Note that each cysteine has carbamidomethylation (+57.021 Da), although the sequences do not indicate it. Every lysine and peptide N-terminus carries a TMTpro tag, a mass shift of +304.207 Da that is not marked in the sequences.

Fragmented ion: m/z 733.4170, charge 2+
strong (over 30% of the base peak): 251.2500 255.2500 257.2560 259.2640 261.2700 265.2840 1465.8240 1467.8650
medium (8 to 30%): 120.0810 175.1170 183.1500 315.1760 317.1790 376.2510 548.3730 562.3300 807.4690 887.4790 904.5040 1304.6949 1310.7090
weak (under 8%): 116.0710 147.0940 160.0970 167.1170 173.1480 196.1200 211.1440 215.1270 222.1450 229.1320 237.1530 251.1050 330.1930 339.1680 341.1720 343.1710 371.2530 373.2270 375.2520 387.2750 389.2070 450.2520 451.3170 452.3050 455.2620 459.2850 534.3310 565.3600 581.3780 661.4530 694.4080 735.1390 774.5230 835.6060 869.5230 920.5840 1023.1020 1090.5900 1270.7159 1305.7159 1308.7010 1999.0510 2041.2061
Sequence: AWPPIFFGAR
Conf.: 70%
Fragment annotation: 120.0810 [imm. F] | 175.1170 [y1] | 229.1320 [y2-NH3] | 376.2510 [b1] | 450.2520 [y4] | 534.3310 [a2] | 562.3300 [b2] | 869.5230 [b5] | 887.4790 [y8-NH3] | 904.5040 [y8] | 1090.5900 [y9] | 1465.8240 [parent]

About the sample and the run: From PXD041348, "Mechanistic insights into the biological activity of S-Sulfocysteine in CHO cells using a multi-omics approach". The origin of the sample is Cricetulus griseus. The sample: run type: fraction series; strain: CHO-K1 GS; material: cells; extract: tryptic peptides, high pH reversed-phase fraction; fraction: fraction 4. The proteins underwent trypsin digestion. The instrument was timsTOF Pro.